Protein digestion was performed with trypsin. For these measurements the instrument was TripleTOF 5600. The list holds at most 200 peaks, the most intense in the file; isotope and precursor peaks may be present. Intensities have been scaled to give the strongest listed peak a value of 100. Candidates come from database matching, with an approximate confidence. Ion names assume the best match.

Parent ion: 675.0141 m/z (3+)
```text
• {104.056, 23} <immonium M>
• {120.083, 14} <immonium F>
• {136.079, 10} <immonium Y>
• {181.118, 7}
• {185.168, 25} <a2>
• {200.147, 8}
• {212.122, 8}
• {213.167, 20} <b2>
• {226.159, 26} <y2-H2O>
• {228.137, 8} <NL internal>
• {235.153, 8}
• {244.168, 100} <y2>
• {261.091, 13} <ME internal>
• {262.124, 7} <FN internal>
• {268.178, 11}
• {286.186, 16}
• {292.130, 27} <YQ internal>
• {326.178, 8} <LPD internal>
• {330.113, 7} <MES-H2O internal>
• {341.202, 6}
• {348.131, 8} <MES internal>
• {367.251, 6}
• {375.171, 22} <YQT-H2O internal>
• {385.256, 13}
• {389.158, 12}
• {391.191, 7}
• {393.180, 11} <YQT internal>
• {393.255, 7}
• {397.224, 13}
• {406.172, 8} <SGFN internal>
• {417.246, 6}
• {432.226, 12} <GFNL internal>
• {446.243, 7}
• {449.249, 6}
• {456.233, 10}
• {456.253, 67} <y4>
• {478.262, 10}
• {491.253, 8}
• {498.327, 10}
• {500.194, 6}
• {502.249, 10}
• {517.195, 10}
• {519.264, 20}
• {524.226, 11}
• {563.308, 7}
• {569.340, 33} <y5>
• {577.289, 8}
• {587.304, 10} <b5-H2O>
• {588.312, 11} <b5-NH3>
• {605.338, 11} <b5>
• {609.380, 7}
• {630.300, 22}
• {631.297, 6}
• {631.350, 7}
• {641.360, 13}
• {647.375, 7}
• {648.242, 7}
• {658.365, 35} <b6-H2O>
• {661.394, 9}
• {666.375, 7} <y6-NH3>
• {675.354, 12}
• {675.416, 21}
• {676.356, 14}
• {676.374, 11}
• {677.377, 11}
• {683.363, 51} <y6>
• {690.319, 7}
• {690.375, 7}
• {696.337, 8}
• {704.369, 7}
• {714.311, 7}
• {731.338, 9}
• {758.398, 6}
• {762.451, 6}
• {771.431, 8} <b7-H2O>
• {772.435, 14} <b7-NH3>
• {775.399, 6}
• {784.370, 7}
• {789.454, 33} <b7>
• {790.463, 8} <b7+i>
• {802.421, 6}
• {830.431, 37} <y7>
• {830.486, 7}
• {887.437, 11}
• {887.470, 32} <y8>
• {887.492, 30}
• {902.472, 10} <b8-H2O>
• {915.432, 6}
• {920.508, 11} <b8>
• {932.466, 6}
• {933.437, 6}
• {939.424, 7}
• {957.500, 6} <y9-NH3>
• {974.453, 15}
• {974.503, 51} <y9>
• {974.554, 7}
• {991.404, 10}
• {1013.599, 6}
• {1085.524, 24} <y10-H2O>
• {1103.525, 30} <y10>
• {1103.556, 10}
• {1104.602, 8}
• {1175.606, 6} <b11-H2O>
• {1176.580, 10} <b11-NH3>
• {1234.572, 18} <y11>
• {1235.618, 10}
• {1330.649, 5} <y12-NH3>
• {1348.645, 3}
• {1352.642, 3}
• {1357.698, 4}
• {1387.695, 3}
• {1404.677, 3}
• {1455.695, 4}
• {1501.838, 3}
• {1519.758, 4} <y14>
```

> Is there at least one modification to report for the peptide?
No reportable modification.

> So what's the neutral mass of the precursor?
2022.020 Da, calculated as (m/z − 1.00728) × 3.

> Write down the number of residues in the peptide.
18 amino acid residues.

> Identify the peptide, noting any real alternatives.
LVYQTALMESGFNLPDPK (secure, 99%)

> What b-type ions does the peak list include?
b2, b5, b7 and b8.

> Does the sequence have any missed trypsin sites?
None.